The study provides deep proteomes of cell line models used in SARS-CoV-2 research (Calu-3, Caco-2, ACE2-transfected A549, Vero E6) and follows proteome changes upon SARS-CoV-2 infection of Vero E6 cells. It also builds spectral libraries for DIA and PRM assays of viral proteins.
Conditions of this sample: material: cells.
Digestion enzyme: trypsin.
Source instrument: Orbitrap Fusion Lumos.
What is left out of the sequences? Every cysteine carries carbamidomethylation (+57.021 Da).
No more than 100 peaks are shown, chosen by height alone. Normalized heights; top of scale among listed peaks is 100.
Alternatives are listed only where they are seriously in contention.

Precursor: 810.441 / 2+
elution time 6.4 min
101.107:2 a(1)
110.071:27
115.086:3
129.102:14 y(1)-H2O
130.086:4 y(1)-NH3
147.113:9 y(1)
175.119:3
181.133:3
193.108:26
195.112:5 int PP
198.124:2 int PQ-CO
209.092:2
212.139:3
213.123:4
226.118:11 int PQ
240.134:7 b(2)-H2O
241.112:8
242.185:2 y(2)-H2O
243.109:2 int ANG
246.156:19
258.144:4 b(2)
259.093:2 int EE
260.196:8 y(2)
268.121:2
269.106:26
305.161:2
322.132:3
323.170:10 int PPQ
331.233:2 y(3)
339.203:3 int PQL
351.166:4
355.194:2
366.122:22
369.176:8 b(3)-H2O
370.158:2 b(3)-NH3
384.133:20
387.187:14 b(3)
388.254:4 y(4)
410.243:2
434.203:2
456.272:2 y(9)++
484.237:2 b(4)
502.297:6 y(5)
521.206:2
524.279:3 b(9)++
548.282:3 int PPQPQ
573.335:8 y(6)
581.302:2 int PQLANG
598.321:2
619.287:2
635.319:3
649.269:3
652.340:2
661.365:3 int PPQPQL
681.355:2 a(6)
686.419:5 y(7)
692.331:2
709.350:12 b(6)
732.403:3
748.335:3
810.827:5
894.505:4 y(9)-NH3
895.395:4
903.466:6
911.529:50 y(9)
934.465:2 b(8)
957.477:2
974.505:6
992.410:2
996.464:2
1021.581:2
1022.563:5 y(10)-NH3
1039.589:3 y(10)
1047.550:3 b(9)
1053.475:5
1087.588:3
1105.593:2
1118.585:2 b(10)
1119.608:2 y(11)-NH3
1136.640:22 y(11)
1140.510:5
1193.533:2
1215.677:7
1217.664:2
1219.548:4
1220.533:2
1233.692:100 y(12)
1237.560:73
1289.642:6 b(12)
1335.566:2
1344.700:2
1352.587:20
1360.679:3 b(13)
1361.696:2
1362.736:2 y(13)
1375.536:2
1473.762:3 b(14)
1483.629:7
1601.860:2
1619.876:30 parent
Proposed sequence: KEEPPQPQLANGALK (0.99)
Modified residues: none
Theoretical neutral mass: 1618.8679 Da
Share of listed intensity explained: 51%
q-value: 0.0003
Residues whose order the peaks leave open: K1-E2, P7-Q8